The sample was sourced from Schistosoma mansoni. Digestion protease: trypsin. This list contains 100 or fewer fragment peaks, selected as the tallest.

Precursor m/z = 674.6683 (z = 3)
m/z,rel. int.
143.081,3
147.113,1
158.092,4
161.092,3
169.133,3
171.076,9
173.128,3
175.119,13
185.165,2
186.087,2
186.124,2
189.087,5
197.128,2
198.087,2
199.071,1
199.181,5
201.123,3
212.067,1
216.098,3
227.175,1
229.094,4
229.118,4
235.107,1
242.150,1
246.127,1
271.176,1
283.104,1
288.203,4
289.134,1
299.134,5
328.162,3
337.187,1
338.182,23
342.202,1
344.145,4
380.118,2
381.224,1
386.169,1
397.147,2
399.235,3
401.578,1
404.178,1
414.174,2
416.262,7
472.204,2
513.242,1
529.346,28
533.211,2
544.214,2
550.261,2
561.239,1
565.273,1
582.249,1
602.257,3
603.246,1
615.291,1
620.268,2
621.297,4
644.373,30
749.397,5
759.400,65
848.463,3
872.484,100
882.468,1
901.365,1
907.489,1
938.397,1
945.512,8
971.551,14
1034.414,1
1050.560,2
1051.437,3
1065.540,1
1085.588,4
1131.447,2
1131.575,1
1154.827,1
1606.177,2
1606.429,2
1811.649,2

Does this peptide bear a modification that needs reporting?
No, nothing to report.

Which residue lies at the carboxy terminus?
It is arginine (R).

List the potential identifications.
{"STQSSFGQNNVIDDIQLR": "high, 99%"}

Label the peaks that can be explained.
- y1, 175.119
- y2, 288.203
- y3, 416.262
- y4, 529.346
- y5, 644.373
- y6, 759.400
- y7, 872.484
- y8, 971.551
- y9, 1085.588
- b2, 189.087
- b4, 404.178
- b10, 1051.437
- y1-17, 158.092
- y2-17, 271.176
- y3-17, 399.235
- b2-18, 171.076
- b3-18, 299.134
- b4-18, 386.169
- b6-18, 620.268
- b10-17, 1034.414
- a2, 161.092
- int GQ, 186.087
- int QS-18, 198.087
- int ID-28, 201.123
- int QS, 216.098
- int NN, 229.094
- int ID, 229.118
- int SF, 235.107
- int IQ, 242.150
- int NNV, 328.162
- int IDD, 344.145
- int GQNN, 414.174
- int DDIQ, 472.204

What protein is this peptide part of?
Succinate dehydrogenase assembly factor 2, mitochondrial (G4VFH6), residues 37 to 54; the same sequence is also encoded elsewhere (other genes: 1).

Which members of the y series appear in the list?
y1, y2, y3, y4, y5, y6, y7, y8 and y9.

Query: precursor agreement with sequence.
+0.8 ppm, based on a calculated m/z of 674.6677.

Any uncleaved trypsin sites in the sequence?
Zero missed sites.